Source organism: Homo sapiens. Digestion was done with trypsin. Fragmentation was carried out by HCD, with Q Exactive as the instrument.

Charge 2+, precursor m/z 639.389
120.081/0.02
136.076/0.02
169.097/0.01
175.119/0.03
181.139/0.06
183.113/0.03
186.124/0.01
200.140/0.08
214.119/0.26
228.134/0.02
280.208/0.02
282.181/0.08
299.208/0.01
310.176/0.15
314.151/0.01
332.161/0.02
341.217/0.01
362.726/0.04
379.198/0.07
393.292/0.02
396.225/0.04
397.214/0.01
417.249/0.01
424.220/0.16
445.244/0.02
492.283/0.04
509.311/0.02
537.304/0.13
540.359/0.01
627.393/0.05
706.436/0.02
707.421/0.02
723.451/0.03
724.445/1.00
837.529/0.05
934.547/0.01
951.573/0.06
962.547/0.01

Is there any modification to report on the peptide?
Yes. Reportable: a heavy SILAC label on R11.

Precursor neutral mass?
1276.763 Da, the result of (m/z minus 1.00728) times 2.

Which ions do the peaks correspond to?
mz,ion
181.139,y1
280.208,y2
393.292,y3
540.359,y4
627.393,y5
724.445,y6
362.726,y6 2+
837.529,y7
951.573,y8
228.134,b2
706.436,y6-H2O
707.421,y6-NH3
934.547,y8-NH3
310.176,b3-NH3
424.220,b4-NH3
537.304,b5-NH3
200.140,a2
299.208,a3
186.124,int. VN-CO
214.119,int. VN
314.151,int. PSF-H2O
332.161,int. PSF
445.244,int. IPSF
120.081,F immonium

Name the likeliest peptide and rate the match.
QVVNIPSFIVR(+6.02), 0.99

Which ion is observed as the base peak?
m/z 724.445 is y6: the last 6 residues (PSFIVR), charge 1+.

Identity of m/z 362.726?
m/z 362.726 = y6 2+; the last 6 residues (PSFIVR), charge 2+.